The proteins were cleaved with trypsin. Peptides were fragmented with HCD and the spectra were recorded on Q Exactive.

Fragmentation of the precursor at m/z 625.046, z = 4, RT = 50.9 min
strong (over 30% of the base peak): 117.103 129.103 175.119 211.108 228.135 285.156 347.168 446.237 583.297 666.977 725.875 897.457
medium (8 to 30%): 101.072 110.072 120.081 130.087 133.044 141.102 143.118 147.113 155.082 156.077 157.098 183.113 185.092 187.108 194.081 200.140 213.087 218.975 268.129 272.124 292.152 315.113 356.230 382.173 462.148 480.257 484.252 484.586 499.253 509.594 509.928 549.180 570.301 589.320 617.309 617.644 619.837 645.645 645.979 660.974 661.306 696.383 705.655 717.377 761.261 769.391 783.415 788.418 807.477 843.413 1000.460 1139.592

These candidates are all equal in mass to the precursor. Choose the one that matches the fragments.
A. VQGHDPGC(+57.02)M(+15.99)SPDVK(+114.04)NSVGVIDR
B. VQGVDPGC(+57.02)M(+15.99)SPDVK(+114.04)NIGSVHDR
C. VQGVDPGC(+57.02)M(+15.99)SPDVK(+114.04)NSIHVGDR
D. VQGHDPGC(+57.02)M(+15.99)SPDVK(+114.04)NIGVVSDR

C

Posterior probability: 99%
Annotated peaks:
175.119	y1+
347.168	y3+
446.237	y4+
583.297	y5+
292.152	y5++
696.383	y6+
783.415	y7+
897.457	y8+
1139.592	y9+
570.301	y9++
619.837	y10++
725.875	y12++
484.252	y12+++
769.391	y13++
666.977	y17+++
228.135	b2+
285.156	b3+
499.253	b5+
211.108	b2-NH3+
268.129	b3-NH3+
200.140	a2+
129.103	GV-CO internal
155.082	PG internal
157.098	GV internal
185.092	SP internal
213.087	DP internal
272.124	GVD internal
315.113	PGC(+57.02) internal
462.148	PGC(+57.02)M(+15.99) internal
549.180	PGC(+57.02)M(+15.99)S internal
101.072	Q immonium
110.072	H immonium
133.044	C(cam) immonium
484.586	y12+++ isotope